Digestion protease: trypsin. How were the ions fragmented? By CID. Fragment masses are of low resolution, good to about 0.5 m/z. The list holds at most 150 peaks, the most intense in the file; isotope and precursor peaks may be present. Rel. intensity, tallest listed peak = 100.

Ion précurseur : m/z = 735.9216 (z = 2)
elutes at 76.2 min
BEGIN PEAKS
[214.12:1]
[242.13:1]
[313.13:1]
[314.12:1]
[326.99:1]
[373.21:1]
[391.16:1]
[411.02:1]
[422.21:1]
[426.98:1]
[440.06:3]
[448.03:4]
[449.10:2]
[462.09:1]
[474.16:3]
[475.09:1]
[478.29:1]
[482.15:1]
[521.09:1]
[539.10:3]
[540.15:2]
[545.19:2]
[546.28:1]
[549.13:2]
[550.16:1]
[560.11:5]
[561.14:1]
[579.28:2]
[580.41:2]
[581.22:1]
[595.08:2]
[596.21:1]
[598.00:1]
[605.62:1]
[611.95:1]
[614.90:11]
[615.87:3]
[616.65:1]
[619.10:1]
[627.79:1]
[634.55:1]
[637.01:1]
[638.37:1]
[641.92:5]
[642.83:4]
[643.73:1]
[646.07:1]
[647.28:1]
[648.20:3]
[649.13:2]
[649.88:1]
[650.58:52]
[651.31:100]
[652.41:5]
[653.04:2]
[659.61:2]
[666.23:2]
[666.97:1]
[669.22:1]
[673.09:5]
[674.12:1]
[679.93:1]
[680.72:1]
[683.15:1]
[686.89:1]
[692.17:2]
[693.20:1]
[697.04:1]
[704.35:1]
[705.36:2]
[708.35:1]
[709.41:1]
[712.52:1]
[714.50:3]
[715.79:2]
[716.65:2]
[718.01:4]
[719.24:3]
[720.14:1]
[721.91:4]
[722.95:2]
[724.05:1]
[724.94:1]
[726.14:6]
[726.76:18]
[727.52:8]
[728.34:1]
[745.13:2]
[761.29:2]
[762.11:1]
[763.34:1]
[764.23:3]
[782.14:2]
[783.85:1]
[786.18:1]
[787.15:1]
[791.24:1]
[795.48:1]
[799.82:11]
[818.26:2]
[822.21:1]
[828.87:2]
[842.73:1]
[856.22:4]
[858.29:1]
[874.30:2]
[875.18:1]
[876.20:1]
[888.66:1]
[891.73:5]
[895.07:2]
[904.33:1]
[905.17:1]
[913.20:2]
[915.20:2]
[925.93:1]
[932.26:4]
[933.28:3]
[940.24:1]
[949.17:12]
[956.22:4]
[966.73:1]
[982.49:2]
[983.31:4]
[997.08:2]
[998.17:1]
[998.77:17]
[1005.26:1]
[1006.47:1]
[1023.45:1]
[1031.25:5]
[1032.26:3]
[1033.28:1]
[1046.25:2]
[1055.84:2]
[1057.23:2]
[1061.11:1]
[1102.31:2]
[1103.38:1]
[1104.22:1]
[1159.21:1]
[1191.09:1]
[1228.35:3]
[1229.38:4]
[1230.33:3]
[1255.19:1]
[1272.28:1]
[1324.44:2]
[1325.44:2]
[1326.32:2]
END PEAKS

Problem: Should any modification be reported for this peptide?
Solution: Yes, it bears carbamidomethylation on C8.

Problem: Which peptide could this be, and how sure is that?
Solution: GIPTAVNC[Carbamidomethyl]LATLLK
Estimated confidence: 99%

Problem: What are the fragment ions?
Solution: 440.06 -> b5, 474.16 -> y4, 545.19 -> y5, 546.28 -> y5 M+1, 651.31 -> y12²⁺, 726.76 -> parent-H2O²⁺

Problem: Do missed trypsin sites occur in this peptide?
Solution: Missed sites: 0.